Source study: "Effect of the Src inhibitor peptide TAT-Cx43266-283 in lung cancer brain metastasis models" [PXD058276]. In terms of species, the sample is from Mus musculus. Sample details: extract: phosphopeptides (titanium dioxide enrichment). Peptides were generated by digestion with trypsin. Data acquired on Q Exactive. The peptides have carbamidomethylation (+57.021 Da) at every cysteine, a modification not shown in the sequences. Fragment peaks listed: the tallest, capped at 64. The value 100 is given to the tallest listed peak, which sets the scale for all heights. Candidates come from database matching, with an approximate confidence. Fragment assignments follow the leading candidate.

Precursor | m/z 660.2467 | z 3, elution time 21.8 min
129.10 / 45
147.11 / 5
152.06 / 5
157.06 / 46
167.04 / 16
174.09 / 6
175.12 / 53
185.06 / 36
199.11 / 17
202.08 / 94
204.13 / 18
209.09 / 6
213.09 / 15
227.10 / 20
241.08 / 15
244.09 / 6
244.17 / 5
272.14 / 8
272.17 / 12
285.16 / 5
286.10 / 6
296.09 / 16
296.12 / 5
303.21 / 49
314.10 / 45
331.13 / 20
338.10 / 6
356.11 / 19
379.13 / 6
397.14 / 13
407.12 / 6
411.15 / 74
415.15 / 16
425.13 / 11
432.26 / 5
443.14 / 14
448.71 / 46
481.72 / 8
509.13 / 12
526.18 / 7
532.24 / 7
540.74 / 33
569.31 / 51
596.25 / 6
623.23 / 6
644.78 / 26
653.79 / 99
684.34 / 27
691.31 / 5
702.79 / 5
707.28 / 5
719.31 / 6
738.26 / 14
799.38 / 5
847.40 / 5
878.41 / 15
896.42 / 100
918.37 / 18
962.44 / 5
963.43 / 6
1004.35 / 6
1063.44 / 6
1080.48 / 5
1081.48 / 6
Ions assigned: {"y1 +R": 175.12, "y2 +K": 303.21, "y3 +E": 432.26, "y4 +H": 569.31, "y4++": 285.16, "y5 +D": 684.34, "y7 +PD": 896.42, "y7++": 448.71, "b2 +SN": 202.08, "b3 +E": 331.13, "y7-H2O": 878.41, "y9-H3PO4": 1080.48, "y9-H3PO4++": 540.74, "y11-H3PO4++": 653.79, "b2-NH3": 185.06, "b3-NH3": 314.10, "b4-NH3": 443.14, "a2": 174.09, "internal PE-CO": 199.11, "internal PE-H2O": 209.09, "internal DP": 213.09, "internal PE": 227.10, "internal NE": 244.09, "y9-H3PO4 isotope": 1081.48}
Likeliest peptide: SNEEDPES(ph)DPDDHEKR - confident, 99%
Formula: C74H112N23O39P; Calculated mass: 1977.7225 Da; Neutral mass: 1977.718 Da; Residues the ladder does not order: S1-N2, E4-D9, P10-D11